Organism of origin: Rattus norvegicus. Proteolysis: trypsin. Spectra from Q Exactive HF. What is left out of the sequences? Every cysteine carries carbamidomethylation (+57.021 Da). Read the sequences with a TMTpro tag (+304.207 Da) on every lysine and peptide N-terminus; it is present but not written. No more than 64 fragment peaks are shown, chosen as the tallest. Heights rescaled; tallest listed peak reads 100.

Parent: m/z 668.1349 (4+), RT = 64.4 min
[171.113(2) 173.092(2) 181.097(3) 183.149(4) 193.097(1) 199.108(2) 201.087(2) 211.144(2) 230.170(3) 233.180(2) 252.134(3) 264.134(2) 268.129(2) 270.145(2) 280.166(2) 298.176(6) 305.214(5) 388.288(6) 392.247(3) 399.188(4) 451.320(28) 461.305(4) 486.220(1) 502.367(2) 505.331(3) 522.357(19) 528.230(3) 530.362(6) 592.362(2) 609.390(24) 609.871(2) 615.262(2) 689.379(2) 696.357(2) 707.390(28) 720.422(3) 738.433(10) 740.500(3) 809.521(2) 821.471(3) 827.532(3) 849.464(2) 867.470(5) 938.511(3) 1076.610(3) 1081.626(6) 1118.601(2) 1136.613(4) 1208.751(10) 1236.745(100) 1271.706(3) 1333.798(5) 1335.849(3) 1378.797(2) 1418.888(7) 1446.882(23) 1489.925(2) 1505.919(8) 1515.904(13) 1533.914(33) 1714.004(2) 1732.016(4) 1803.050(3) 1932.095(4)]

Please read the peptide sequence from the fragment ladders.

For the precursor at m/z 668.1349 in charge state 4+, the neutral mass is 2668.510 Da.

y series, reading in from the C-terminus, initial value water plus a proton (19.018):
y1 451.320: +432.302 = K(+304.21)
y2 522.357: +71.037 = A
y3 609.390: +87.033 = S
y4 738.433: +129.043 = E
y5 867.470: +129.037 = E
y6 938.511: +71.041 = A
y8 1136.613: +198.102 = a gap that may be P + T (this step gives no order)
Difference between MH+ and the last y ion: 1532.90 = a gap of unknown composition

b ions, from the N-terminus, starting at a proton (1.007):
b1 392.247: +391.240 = S with the terminal +304.21
b2 505.331: +113.084 = L/I
b3 592.362: +87.031 = S
b4 707.390: +115.028 = D
b6 1236.745: +529.355 = a gap that may be K(+304.21) + P (this step gives no order)
b7 1333.798: +97.053 = P
b8 1446.882: +113.084 = L/I
b9 1533.914: +87.032 = S
b11 1732.016: +198.102 = a gap that may be P + T (this step gives no order)
b12 1803.050: +71.034 = A
b13 1932.095: +129.045 = E

Putting the steps together: SLSD<gap 529.355>PLS<gap 198.102>AEESAK. This is not a full sequence. L = Leu or Ile.

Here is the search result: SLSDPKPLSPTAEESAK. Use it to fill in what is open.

529.355 = PK(tmtpro) (calculated 529.355)
198.102 = PT (calculated 198.100)
Calculated mass 2668.510 Da; observed 2668.510 Da.

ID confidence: confident
Marked peaks:
mz,ion
171.11,int. PT-CO
173.09,int. TA
181.10,int. PT-H2O
183.15,int. PL-CO
199.11,int. PT
201.09,int. AE
211.14,int. PL
252.13,int. PTA-H2O
270.15,int. PTA
280.17,int. PLS-H2O
298.18,int. PLS
305.21,tag ion
392.25,b1
399.19,int. PTAE
451.32,y1
502.37,int. PK-CO
505.33,b2
522.36,y2
528.23,int. PTAEE
530.36,int. PK
592.36,b3
609.39,y3
609.87,b6-H2O 2+
615.26,int. PTAEES
689.38,b4-H2O
707.39,b4
720.42,y4-H2O
738.43,y4
740.50,int. PKPL
827.53,int. PKPLS
849.46,y5-H2O
867.47,y5
938.51,y6
1118.60,y8-H2O
1136.61,y8
1208.75,a6
1236.75,b6
1333.80,b7
1418.89,a8
1446.88,b8
1505.92,a9
1515.90,b9-H2O
1533.91,b9
1714.00,b11-H2O
1732.02,b11
1803.05,b12
1932.10,b13